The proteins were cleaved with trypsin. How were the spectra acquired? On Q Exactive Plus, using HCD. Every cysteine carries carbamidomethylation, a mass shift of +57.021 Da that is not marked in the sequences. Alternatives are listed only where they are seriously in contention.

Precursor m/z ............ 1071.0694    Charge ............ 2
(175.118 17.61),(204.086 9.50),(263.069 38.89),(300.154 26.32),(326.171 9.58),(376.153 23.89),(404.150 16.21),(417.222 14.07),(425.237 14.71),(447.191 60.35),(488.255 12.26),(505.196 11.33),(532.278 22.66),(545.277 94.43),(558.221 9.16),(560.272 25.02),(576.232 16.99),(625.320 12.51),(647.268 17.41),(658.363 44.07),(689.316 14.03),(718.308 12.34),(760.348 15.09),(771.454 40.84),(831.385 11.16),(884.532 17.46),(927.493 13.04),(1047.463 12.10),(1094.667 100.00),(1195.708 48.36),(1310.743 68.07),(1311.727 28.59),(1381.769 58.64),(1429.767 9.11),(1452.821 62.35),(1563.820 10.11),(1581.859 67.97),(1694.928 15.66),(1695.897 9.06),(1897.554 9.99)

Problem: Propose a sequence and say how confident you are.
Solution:
1. AIDM(ox)IEAADTPLLLIGAGANR | 99%

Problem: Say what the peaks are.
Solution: {"175.118": "y1", "263.069": "internal-DM(ox)", "300.154": "b3", "376.153": "internal-IDM(ox)", "417.222": "y4", "447.191": "b4", "488.255": "y5", "505.196": "internal-DM(ox)IE", "532.278": "a5", "545.277": "y6", "560.272": "b5", "625.320": "b6-64", "658.363": "y7", "689.316": "b6", "760.348": "b7", "771.454": "y8", "831.385": "b8", "884.532": "y9", "1047.463": "b10", "1094.667": "y11", "1195.708": "y12", "1310.743": "y13", "1381.769": "y14", "1452.821": "y15", "1563.820": "y16-18", "1581.859": "y16", "1694.928": "y17"}

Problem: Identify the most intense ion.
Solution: What appears at m/z 1094.667 is y11, namely the last 11 residues (PLLLIGAGANR), charge 1+.

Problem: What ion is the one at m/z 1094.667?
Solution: The peak at m/z 1094.667 is y11: the last 11 residues (PLLLIGAGANR), charge 1+.

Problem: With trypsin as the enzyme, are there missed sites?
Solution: No, none.

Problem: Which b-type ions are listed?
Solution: b3, b4, b5, b6, b7, b8 and b10.